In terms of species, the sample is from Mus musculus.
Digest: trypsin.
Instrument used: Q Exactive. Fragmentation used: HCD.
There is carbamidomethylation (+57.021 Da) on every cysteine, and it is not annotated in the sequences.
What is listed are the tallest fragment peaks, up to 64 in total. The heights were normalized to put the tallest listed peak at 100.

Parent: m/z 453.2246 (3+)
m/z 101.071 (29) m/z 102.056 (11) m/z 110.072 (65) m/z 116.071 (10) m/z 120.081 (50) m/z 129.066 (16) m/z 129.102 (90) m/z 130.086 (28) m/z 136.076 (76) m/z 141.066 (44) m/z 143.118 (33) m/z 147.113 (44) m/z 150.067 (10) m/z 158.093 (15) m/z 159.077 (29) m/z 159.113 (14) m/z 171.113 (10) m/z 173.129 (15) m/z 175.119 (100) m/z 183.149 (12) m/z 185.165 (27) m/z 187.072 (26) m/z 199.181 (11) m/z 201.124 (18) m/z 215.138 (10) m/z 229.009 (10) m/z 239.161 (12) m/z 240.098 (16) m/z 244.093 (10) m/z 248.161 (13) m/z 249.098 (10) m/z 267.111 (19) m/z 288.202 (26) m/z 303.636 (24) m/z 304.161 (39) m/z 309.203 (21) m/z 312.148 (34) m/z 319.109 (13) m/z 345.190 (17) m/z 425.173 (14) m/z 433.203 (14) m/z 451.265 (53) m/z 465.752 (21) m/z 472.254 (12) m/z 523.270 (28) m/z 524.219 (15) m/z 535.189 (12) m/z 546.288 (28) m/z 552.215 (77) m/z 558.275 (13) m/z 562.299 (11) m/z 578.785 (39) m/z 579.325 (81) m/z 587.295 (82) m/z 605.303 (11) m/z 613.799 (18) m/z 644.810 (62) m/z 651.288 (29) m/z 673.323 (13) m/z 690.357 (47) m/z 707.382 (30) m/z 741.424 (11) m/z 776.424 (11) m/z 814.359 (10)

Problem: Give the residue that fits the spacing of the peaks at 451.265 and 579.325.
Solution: Delta = 128.060; match: glutamine (Q) (residue mass 128.059).

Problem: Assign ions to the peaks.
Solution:
mz,ion
101.071,Imm-Q
110.072,Imm-H
136.076,Imm-Y
158.093,y1-NH3
175.119,y1
244.093,internal DGA
288.202,y2
451.265,y3
524.219,a6
535.189,b6-NH3
552.215,b6
562.299,y4-NH3
579.325,y4
651.288,b7
690.357,y5-NH3
707.382,y5

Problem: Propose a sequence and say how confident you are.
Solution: GNHDGAVQQYIR, 99%

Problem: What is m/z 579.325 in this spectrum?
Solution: m/z 579.325 = y4; the last 4 residues (QYIR), charge 1+.

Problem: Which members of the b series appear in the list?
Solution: b6 and b7.

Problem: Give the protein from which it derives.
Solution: Vacuolar protein sorting-associated protein 11 homolog (Vps11, Q91W86), residues 402 to 413.

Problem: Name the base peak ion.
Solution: The annotation at m/z 175.119 is y1, which stands for the last residue (R), charge 1+.